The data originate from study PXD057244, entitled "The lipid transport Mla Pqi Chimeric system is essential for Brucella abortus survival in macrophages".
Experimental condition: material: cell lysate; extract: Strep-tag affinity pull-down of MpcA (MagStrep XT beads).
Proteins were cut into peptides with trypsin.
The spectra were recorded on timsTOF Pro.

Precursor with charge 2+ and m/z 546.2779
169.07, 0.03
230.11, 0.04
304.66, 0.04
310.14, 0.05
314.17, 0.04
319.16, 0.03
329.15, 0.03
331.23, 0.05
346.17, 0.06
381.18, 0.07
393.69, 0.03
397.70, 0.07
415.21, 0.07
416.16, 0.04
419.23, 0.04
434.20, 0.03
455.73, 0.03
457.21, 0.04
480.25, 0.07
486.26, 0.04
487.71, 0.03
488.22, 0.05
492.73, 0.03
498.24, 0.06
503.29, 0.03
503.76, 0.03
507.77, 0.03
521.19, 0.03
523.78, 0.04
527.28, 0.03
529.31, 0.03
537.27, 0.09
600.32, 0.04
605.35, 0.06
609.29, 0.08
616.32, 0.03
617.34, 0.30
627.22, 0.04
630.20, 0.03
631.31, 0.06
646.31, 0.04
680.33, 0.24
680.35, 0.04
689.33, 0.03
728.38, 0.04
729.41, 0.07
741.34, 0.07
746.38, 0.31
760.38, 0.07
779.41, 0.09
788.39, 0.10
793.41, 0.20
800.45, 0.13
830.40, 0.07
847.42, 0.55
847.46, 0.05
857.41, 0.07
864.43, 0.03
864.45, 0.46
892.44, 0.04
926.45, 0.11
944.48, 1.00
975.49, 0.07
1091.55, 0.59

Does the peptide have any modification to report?
None to report.

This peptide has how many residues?
Residues: 9.

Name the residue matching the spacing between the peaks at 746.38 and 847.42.
The gap amounts to 101.04; the matching residue is threonine (T) at residue mass 101.05.

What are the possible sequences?
FPTENLNTR
Reliability: high

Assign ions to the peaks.
b3 = 346.17, y7-18(2+) = 415.21, b4-18 = 457.21, y4 = 503.29, precursor-18(2+) = 537.27, y5-17 = 600.32, y5 = 617.34, y6-18 = 728.38, y6 = 746.38, y7-17 = 830.40, y7 = 847.42, y8-18 = 926.45, y8 = 944.48, precursor = 1091.55

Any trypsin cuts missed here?
No site was missed.